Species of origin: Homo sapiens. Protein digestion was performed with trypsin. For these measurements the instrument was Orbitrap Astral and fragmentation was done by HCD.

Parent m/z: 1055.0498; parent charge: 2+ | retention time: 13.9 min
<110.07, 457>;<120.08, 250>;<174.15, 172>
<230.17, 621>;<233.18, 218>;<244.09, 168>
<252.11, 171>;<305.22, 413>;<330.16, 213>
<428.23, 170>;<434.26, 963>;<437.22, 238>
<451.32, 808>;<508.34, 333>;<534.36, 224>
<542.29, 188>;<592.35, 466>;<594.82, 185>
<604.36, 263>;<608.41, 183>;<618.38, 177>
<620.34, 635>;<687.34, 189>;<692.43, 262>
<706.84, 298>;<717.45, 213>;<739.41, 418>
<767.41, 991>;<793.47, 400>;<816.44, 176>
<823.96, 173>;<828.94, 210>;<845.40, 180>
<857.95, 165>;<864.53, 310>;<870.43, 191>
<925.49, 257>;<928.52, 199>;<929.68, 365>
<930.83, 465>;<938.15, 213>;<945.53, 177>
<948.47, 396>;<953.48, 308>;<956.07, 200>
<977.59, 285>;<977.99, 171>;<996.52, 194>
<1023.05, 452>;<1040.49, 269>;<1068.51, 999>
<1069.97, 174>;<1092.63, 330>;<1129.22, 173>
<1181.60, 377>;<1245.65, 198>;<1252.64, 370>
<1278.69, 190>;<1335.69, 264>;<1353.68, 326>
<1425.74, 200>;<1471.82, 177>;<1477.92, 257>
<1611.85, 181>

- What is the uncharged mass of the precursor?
  Evaluating 2 × (m/z − 1.00728) gives 2108.085 Da.

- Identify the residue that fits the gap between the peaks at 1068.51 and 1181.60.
  The gap equals 113.09 and corresponds to leucine or isoleucine (L/I), which has a residue mass of 113.08.

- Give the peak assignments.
  451.32,y1
928.52,y6
434.26,b1
620.34,b2
767.41,b3
953.48,b4
1068.51,b5
1181.60,b6
1252.64,b7
1353.68,b8
692.43,y4-CH4SO
793.47,y5-CH4SO
977.59,y7-CH4SO
1092.63,y8-CH4SO
1611.85,y11-CH4SO
1335.69,b8-H2O
592.35,a2
739.41,a3
925.49,a4
1023.05,parent-CH4SO++
120.08,immonium F
305.22,whole tag

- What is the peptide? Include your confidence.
  (tmtpro)-EWFWDLATGTM(ox)K(tmtpro) (confidence 0.99)

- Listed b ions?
  b1, b2, b3, b4, b5, b6, b7 and b8.

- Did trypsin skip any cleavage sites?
  Count: 0.